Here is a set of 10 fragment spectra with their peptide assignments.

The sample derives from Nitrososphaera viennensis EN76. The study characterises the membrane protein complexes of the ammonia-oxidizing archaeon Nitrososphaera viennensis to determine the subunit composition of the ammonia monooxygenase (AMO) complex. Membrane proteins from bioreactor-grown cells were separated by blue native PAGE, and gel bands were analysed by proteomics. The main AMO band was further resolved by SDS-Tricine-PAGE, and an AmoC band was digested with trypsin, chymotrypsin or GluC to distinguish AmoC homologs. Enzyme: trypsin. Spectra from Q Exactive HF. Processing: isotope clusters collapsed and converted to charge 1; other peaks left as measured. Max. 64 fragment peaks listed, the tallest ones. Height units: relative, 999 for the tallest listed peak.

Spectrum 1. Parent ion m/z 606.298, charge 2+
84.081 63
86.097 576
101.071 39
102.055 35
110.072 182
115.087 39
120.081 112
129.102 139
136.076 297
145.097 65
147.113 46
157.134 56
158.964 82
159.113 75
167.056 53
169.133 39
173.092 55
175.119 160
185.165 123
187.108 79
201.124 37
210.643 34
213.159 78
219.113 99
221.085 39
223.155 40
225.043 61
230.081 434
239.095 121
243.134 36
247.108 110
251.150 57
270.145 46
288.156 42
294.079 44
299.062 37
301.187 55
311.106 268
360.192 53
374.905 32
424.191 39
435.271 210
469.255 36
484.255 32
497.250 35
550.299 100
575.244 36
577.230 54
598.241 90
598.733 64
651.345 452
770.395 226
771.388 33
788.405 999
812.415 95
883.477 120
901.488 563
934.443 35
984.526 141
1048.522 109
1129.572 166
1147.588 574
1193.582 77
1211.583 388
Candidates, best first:
  YM(ox)IHTDLFR - 0.99
Modifications: oxidation on M2; Residues whose order the peaks leave open: L7-F8
Interpreted peaks:
* 86.10 = immonium L/I
* 110.07 = immonium H
* 120.08 = immonium F
* 136.08 = immonium Y
* 175.12 = y1+
* 223.16 = int. IH-CO
* 247.11 = b2-CH4SO+
* 251.15 = int. IH
* 311.11 = b2+
* 360.19 = b3-CH4SO+
* 424.19 = b3+
* 435.27 = y3+
* 497.25 = b4-CH4SO+
* 550.30 = y4+
* 651.35 = y5+
* 770.40 = y6-H2O+
* 788.41 = y6+
* 883.48 = y7-H2O+
* 901.49 = y7+
* 984.53 = y8-CH4SO+
* 1048.52 = y8+
* 1211.58 = prec+

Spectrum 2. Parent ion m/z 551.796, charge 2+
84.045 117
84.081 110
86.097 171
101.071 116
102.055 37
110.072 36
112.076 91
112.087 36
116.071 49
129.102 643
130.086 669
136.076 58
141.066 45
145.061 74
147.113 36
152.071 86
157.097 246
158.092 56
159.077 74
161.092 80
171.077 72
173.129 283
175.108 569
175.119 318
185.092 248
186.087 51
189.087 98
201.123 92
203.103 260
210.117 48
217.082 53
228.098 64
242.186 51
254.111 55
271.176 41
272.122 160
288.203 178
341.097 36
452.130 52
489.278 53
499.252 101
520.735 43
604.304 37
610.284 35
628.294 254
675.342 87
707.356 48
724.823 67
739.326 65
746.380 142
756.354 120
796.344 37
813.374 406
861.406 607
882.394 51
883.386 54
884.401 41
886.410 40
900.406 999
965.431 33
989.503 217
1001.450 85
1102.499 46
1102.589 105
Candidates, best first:
  LKDAADNISR - 0.98
Modifications: none; Residues whose order the peaks leave open: N7-S9
Interpreted peaks:
* 84.08 = immonium K-NH3
* 86.10 = immonium L/I
* 112.09 = immonium R-NH3
* 158.09 = y1-NH3+
* 175.12 = y1+
* 242.19 = b2+
* 489.28 = y4+
* 604.30 = y5+
* 675.34 = y6+
* 746.38 = y7+
* 861.41 = y8+
* 989.50 = y9+
* 1102.59 = prec+

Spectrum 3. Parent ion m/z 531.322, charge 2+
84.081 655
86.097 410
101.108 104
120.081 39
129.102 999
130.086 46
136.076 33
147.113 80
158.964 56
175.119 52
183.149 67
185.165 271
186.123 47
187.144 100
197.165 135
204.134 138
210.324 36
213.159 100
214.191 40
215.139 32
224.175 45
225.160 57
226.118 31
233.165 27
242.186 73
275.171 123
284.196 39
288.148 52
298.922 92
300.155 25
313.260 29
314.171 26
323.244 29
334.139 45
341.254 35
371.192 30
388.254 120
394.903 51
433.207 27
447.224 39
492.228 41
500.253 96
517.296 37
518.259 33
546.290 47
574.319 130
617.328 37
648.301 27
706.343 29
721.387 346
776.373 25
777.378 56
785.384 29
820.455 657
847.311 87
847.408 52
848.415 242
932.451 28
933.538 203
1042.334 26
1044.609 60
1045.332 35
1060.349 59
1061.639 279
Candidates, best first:
  KIVFGELAGK - 0.99
Modifications: none; Residues whose order the peaks leave open: none
Interpreted peaks:
* 84.08 = immonium K-NH3
* 86.10 = immonium L/I
* 101.11 = a1+
* 120.08 = immonium F
* 129.10 = y1-H2O+
* 130.09 = y1-NH3+
* 147.11 = y1+
* 186.12 = y2-H2O+
* 204.13 = y2+
* 214.19 = a2+
* 224.18 = b2-H2O+
* 225.16 = b2-NH3+
* 242.19 = b2+
* 275.17 = y3+
* 300.16 = int. GEL
* 313.26 = a3+
* 314.17 = int. ELA
* 323.24 = b3-H2O+
* 334.14 = int. FGE
* 341.25 = b3+
* 371.19 = int. GELA
* 388.25 = y4+
* 433.21 = int. VFGE
* 447.22 = int. FGEL
* 517.30 = y5+
* 574.32 = y6+
* 721.39 = y7+
* 820.46 = y8+
* 933.54 = y9+
* 1061.64 = prec+

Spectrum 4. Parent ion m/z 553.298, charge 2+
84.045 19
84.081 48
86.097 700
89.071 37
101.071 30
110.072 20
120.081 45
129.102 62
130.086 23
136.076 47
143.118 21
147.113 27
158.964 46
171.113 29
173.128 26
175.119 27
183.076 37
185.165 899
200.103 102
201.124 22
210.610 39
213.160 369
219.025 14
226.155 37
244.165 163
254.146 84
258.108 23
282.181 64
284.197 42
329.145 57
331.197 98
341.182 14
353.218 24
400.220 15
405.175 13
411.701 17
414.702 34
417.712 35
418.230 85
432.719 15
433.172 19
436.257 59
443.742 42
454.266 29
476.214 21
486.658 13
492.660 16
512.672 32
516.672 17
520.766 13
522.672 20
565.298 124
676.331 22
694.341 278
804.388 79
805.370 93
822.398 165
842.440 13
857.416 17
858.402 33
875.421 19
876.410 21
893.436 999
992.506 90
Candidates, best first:
  LVAQEFSSPK - 0.99
Modifications: none; Residues whose order the peaks leave open: none
Interpreted peaks:
* 84.05 = immonium E-H2O
* 84.08 = immonium K-NH3
* 86.10 = immonium L/I
* 101.07 = immonium Q
* 120.08 = immonium F
* 129.10 = y1-H2O+
* 130.09 = y1-NH3+
* 143.12 = int. VA-CO
* 147.11 = y1+
* 171.11 = int. VA
* 185.17 = a2+
* 200.10 = int. AQ
* 213.16 = b2+
* 226.16 = y2-H2O+
* 244.17 = y2+
* 258.11 = int. QE
* 284.20 = b3+
* 329.15 = int. AQE
* 331.20 = y3+
* 400.22 = y4-H2O+
* 405.18 = int. QEF
* 411.70 = y7++
* 418.23 = y4+
* 476.21 = int. AQEF
* 565.30 = y5+
* 676.33 = y6-H2O+
* 694.34 = y6+
* 804.39 = y7-H2O+
* 805.37 = y7-NH3+
* 822.40 = y7+
* 875.42 = y8-H2O+
* 876.41 = y8-NH3+
* 893.44 = y8+
* 992.51 = y9+

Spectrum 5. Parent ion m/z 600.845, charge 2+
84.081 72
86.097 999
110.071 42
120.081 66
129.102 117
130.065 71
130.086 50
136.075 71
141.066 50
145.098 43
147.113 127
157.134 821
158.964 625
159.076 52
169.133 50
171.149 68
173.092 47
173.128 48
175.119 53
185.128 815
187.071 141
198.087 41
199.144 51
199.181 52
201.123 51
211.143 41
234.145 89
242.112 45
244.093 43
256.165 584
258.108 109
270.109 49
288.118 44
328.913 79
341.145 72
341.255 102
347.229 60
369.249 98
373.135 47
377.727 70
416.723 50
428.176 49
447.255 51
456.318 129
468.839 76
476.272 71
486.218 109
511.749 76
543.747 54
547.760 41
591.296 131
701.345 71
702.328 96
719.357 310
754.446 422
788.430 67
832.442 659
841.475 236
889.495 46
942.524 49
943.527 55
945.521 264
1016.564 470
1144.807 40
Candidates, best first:
  ALAILQDEISK - 0.99
Modifications: none; Residues whose order the peaks leave open: A1-L2
Interpreted peaks:
* 84.08 = immonium K-NH3
* 86.10 = immonium L/I
* 129.10 = y1-H2O+
* 130.09 = y1-NH3+
* 147.11 = y1+
* 157.13 = a2+
* 173.13 = int. IS-CO
* 185.13 = b2+
* 201.12 = int. IS
* 234.15 = y2+
* 244.09 = int. QD
* 256.17 = b3+
* 341.26 = a4+
* 347.23 = y3+
* 369.25 = b4+
* 373.14 = int. QDE
* 416.72 = y7++
* 476.27 = y4+
* 486.22 = int. LQDE
* 591.30 = y5+
* 701.35 = y6-H2O+
* 702.33 = y6-NH3+
* 719.36 = y6+
* 832.44 = y7+
* 945.52 = y8+
* 1016.56 = y9+

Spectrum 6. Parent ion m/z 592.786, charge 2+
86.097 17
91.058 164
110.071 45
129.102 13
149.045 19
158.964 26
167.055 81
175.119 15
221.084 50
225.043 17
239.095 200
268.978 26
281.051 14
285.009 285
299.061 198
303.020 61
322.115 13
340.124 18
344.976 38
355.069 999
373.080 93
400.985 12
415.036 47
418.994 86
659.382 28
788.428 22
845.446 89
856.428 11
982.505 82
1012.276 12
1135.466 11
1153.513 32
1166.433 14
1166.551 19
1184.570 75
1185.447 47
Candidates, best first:
  SDHGEAVNISR - 0.90
Modifications: none; Residues whose order the peaks leave open: S1-D2, A6-S10
Interpreted peaks:
* 86.10 = immonium L/I
* 110.07 = immonium H
* 175.12 = y1+
* 322.12 = b3-H2O+
* 340.12 = b3+
* 659.38 = y6+
* 788.43 = y7+
* 845.45 = y8+
* 982.51 = y9+
* 1184.57 = prec+

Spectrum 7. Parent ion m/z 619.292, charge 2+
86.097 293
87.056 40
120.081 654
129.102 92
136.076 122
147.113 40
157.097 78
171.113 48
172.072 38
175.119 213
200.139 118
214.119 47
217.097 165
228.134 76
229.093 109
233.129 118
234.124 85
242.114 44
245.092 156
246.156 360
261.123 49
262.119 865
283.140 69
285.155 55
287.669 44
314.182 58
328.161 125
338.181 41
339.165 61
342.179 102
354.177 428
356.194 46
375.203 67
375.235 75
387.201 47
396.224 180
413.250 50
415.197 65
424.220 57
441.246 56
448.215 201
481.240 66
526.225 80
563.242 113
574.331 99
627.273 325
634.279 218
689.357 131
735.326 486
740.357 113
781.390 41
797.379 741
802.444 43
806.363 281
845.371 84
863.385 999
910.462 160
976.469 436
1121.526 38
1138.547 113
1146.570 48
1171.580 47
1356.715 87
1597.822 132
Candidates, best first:
  FNLGATADSDAR - 0.99
Modifications: none; Residues whose order the peaks leave open: F1-N2, S9-D10
Interpreted peaks:
* 86.10 = immonium L/I
* 87.06 = immonium N
* 120.08 = immonium F
* 171.11 = int. LG
* 175.12 = y1+
* 200.14 = int. NL-CO
* 228.13 = int. NL
* 234.12 = a2+
* 245.09 = b2-NH3+
* 246.16 = y2+
* 262.12 = b2+
* 285.16 = int. NLG
* 356.19 = int. NLGA
* 375.20 = b3+
* 415.20 = b4-NH3+
* 448.22 = y4+
* 563.24 = y5+
* 634.28 = y6+
* 735.33 = y7+
* 806.36 = y8+
* 845.37 = y9-H2O+
* 863.39 = y9+
* 976.47 = y10+

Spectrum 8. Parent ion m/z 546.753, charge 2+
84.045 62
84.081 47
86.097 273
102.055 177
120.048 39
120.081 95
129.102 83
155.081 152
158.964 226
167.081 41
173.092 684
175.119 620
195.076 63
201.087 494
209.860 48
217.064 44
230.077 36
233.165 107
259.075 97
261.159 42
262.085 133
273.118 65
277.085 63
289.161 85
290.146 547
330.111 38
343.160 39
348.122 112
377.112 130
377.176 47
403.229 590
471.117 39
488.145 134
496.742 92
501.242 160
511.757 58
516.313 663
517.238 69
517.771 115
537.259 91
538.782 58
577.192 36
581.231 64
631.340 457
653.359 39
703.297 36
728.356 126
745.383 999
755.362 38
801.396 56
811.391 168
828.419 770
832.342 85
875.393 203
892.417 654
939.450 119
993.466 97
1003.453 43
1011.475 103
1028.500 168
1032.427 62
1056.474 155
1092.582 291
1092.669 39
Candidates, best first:
  AEM(ox)NDLIDR - 0.99
Modifications: oxidation on M3; Residues whose order the peaks leave open: A1-E2
Interpreted peaks:
* 84.05 = immonium E-H2O
* 86.10 = immonium L/I
* 102.06 = immonium E
* 173.09 = a2+
* 175.12 = y1+
* 201.09 = b2+
* 230.08 = int. ND
* 259.08 = int. EM(ox)-H2O
* 262.09 = int. M(ox)N
* 273.12 = y2-NH3+
* 277.09 = int. EM(ox)
* 290.15 = y2+
* 330.11 = b3-H2O+
* 343.16 = int. NDL
* 348.12 = b3+
* 377.11 = int. M(ox)ND
* 403.23 = y3+
* 516.31 = y4+
* 577.19 = b5+
* 631.34 = y5+
* 728.36 = y6-NH3+
* 745.38 = y6+
* 828.42 = y7-CH4SO+
* 875.39 = y7-NH3+
* 892.42 = y7+
* 1003.45 = y8-H2O+

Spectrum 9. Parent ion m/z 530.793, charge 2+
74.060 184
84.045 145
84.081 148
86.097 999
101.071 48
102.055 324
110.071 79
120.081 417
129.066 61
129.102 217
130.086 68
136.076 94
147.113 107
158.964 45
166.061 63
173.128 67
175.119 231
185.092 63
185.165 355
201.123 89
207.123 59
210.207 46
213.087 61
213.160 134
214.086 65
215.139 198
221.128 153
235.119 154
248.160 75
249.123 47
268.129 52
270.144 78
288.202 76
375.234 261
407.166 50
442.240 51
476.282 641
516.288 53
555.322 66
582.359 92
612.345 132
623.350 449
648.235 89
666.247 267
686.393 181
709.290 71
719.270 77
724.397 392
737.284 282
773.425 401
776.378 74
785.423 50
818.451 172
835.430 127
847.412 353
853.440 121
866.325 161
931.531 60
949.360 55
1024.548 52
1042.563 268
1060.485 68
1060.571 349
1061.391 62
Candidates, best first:
  SSISGLQVNR - 0.90
Modifications: none; Residues whose order the peaks leave open: S1-I3, G5-L6, Q7-N9
Interpreted peaks:
* 84.05 = immonium Q-NH3
* 86.10 = immonium L/I
* 101.07 = immonium Q
* 175.12 = y1+
* 270.14 = b3-H2O+
* 516.29 = y4+
* 612.35 = y5-NH3+
* 686.39 = y6+
* 773.43 = y7+
* 1060.57 = prec+

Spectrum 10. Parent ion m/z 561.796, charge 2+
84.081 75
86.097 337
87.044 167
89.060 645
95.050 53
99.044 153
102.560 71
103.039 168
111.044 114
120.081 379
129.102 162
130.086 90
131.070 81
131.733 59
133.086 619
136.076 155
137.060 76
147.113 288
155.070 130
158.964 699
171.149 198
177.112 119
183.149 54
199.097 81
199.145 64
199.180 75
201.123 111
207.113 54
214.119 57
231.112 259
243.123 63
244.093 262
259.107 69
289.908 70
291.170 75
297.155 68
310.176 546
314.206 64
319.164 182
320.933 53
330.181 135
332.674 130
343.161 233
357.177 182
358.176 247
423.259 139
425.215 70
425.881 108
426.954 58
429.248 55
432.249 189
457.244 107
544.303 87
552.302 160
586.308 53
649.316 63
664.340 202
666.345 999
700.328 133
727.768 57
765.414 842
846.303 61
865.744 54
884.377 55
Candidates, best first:
  (pyro)-QFVVNEIYK - 0.99
Modifications: cyclisation to pyroglutamate on the N-terminus; Residues whose order the peaks leave open: Q1-F2
Interpreted peaks:
* 84.08 = immonium K-NH3
* 86.10 = immonium L/I
* 120.08 = immonium F
* 129.10 = y1-H2O+
* 130.09 = y1-NH3+
* 136.08 = immonium Y
* 147.11 = y1+
* 171.15 = int. VV-CO
* 199.15 = int. VV
* 214.12 = int. VN
* 231.11 = a2+
* 244.09 = int. NE
* 259.11 = b2+
* 310.18 = y2+
* 330.18 = a3+
* 343.16 = int. VNE
* 357.18 = int. NEI
* 358.18 = b3+
* 423.26 = y3+
* 429.25 = a4+
* 457.24 = b4+
* 552.30 = y4+
* 649.32 = y5-NH3+
* 666.35 = y5+
* 700.33 = b6+
* 765.41 = y6+